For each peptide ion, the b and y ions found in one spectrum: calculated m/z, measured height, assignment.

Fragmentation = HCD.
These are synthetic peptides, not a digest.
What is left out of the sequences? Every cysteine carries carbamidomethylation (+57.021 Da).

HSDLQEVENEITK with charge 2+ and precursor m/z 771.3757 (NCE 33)
147.113 / 420 <y1>
225.098 / 999 <b2>
248.160 / 999 <y2>
340.125 / 452 <b3>
355.659 / 58 <b6 2+>
361.245 / 292 <y3>
405.193 / 95 <b7 2+>
453.209 / 311 <b4>
469.714 / 64 <b8 2+>
490.287 / 123 <y4>
526.736 / 31 <b9 2+>
581.268 / 310 <b5>
591.257 / 333 <b10 2+>
604.330 / 247 <y5>
659.330 / 14 <y11 2+>
698.323 / 77 <b12 2+>
710.310 / 437 <b6>
733.373 / 260 <y6>
809.379 / 384 <b7>
832.441 / 204 <y7>
938.421 / 311 <b8>
961.484 / 226 <y8>
1052.464 / 178 <b9>
1089.542 / 154 <y9>
1181.507 / 505 <b10>
1202.626 / 145 <y10>
1294.591 / 145 <b11>
1317.653 / 267 <y11>
1395.639 / 31 <b12>
1404.685 / 294 <y12>

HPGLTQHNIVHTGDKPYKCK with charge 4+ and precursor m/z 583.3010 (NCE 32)
147.113 / 282 <y1>
235.119 / 718 <b2>
307.143 / 491 <y2>
348.181 / 154 <y5 2+>
386.198 / 147 <b7 2+>
412.220 / 185 <b11 3+>
412.228 / 185 <y6 2+>
435.238 / 191 <y3>
443.220 / 255 <b8 2+>
499.762 / 144 <b9 2+>
548.776 / 251 <y9 2+>
549.296 / 655 <b10 2+>
598.302 / 139 <y4>
617.306 / 479 <y10 2+>
617.826 / 220 <b11 2+>
634.331 / 248 <b6>
666.840 / 338 <y11 2+>
695.354 / 692 <y5>
699.362 / 262 <y18 3+>
723.382 / 285 <y12 2+>
731.713 / 999 <y19 3+>
780.404 / 380 <y13 2+>
823.449 / 131 <y6>
848.933 / 225 <y14 2+>
963.486 / 122 <y16 2+>
995.498 / 142 <y8>
1096.546 / 165 <y9>

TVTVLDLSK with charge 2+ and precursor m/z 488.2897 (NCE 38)
147.113 / 303 <y1>
201.123 / 999 <b2>
234.145 / 381 <y2>
347.229 / 370 <y3>
462.256 / 267 <y4>
575.340 / 512 <y5>
674.408 / 189 <y6>
775.456 / 700 <y7>

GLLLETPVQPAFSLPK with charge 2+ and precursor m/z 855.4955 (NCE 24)
147.113 / 18 <y1>
171.113 / 41 <b2>
244.166 / 180 <y2>
284.197 / 524 <b3>
357.250 / 36 <y3>
397.281 / 173 <b4>
444.282 / 60 <y4>
526.324 / 165 <b5>
542.313 / 112 <y10 2+>
591.350 / 31 <y5>
592.837 / 117 <y11 2+>
627.371 / 312 <b6>
657.359 / 12 <y12 2+>
662.387 / 11 <y6>
713.901 / 67 <y13 2+>
724.424 / 18 <b7>
759.440 / 265 <y7>
770.443 / 42 <y14 2+>
823.492 / 29 <b8>
887.499 / 70 <y8>
951.551 / 62 <b9>
986.567 / 30 <y9>
1083.620 / 999 <y10>
1184.667 / 431 <y11>
1313.710 / 260 <y12>
1426.794 / 65 <y13>
1466.825 / 16 <b14>

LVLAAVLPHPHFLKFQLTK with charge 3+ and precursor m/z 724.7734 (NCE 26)
147.113 / 46 <y1>
213.160 / 521 <b2>
248.160 / 14 <y2>
326.244 / 167 <b3>
397.281 / 109 <b4>
468.318 / 97 <b5>
567.386 / 51 <b6>
629.869 / 50 <y10 2+>
698.398 / 23 <y11 2+>
746.925 / 480 <y12 2+>
803.467 / 245 <y13 2+>
853.001 / 421 <y14 2+>
888.520 / 673 <y15 2+>
924.038 / 667 <y16 2+>
980.580 / 999 <y17 2+>
1258.731 / 55 <y10>
1492.842 / 23 <y12>

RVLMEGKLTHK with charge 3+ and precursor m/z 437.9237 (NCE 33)
147.113 / 444 <y1>
256.177 / 249 <b2>
284.172 / 350 <y2>
342.214 / 167 <y6 2+>
369.261 / 999 <b3>
385.219 / 258 <y3>
464.276 / 82 <b8 2+>
498.303 / 327 <y4>
500.301 / 731 <b4>
514.800 / 52 <b9 2+>
583.329 / 249 <b10 2+>
626.398 / 71 <y5>
629.344 / 507 <b5>
683.420 / 193 <y6>
686.365 / 420 <b6>
812.462 / 89 <y7>
814.460 / 159 <b7>
927.544 / 67 <b8>
1028.592 / 53 <b9>

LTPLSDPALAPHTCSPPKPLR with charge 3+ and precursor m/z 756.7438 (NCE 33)
175.119 / 117 <y1>
215.139 / 133 <b2>
312.192 / 28 <b3>
354.232 / 30 <y6 2+>
385.256 / 119 <y3>
528.287 / 33 <y9 2+>
596.816 / 104 <y10 2+>
610.404 / 31 <y5>
645.343 / 620 <y11 2+>
680.861 / 214 <y12 2+>
707.456 / 195 <y6>
737.403 / 91 <y13 2+>
772.922 / 75 <y14 2+>
794.488 / 92 <y7>
821.448 / 999 <y15 2+>
878.962 / 110 <y16 2+>
922.478 / 325 <y17 2+>
954.519 / 121 <y8>
979.020 / 104 <y18 2+>
1027.546 / 94 <y19 2+>
1055.567 / 175 <y9>
1192.625 / 72 <y10>
1289.678 / 634 <y11>
1360.715 / 164 <y12>
1473.799 / 18 <y13>

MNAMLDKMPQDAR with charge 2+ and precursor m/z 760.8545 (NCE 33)
175.119 / 163 <y1>
246.091 / 435 <b2>
246.156 / 946 <y2>
317.128 / 999 <b3>
359.171 / 16 <y6 2+>
361.183 / 34 <y3>
423.219 / 38 <y7 2+>
448.168 / 155 <b4>
480.732 / 30 <y8 2+>
489.242 / 28 <y4>
537.274 / 41 <y9 2+>
561.252 / 52 <b5>
586.294 / 776 <y5>
602.794 / 106 <y10 2+>
638.313 / 132 <y11 2+>
676.279 / 65 <b6>
695.334 / 122 <y12 2+>
717.335 / 406 <y6>
804.374 / 45 <b7>
845.430 / 478 <y7>
935.415 / 141 <b8>
960.457 / 542 <y8>
1032.468 / 13 <b9>
1073.541 / 477 <y9>
1204.581 / 157 <y10>
1275.618 / 146 <y11>

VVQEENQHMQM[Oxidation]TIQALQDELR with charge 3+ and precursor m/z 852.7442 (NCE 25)
175.119 / 98 <y1>
199.144 / 359 <b2>
288.203 / 82 <y2>
327.203 / 225 <b3>
330.669 / 16 <y5 2+>
417.246 / 70 <y3>
456.245 / 87 <b4>
486.759 / 100 <y8 2+>
532.273 / 190 <y4>
543.301 / 25 <y9 2+>
585.288 / 66 <b5>
593.825 / 16 <y10 2+>
612.277 / 65 <b10 2+>
660.331 / 380 <y5>
667.343 / 30 <y11 2+>
685.795 / 235 <b11 2+>
699.331 / 23 <b6>
731.372 / 29 <y12 2+>
736.319 / 349 <b12 2+>
773.415 / 435 <y6>
792.861 / 92 <b13 2+>
796.892 / 25 <y13 2+>
827.389 / 44 <b7>
844.452 / 620 <y7>
856.890 / 142 <b14 2+>
865.422 / 114 <y14 2+>
892.409 / 242 <b15 2+>
929.451 / 46 <y15 2+>
964.448 / 36 <b8>
972.511 / 999 <y8>
986.472 / 183 <y16 2+>
1050.994 / 200 <y17 2+>
1085.595 / 130 <y9>
1095.489 / 31 <b9>
1115.515 / 390 <y18 2+>
1179.544 / 404 <y19 2+>
1186.643 / 100 <y10>
1223.547 / 76 <b10>
1229.078 / 44 <y20 2+>
1333.678 / 52 <y11>
1370.583 / 31 <b11>
1471.630 / 20 <b12>
1584.714 / 52 <b13>

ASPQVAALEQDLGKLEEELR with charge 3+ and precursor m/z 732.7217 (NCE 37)
159.076 / 192 <b2>
175.119 / 346 <y1>
288.203 / 644 <y2>
384.188 / 167 <b4>
417.246 / 178 <y3>
458.759 / 113 <y7 2+>
487.269 / 212 <y8 2+>
543.811 / 194 <y9 2+>
546.288 / 435 <y4>
601.325 / 139 <y10 2+>
665.354 / 250 <y11 2+>
675.331 / 604 <y5>
729.875 / 364 <y12 2+>
786.417 / 353 <y13 2+>
788.415 / 975 <y6>
821.936 / 578 <y14 2+>
857.455 / 911 <y15 2+>
906.989 / 655 <y16 2+>
916.510 / 393 <y7>
973.531 / 999 <y8>
1086.615 / 597 <y9>
1201.642 / 554 <y10>
1329.701 / 416 <y11>
1458.743 / 456 <y12>
1571.828 / 130 <y13>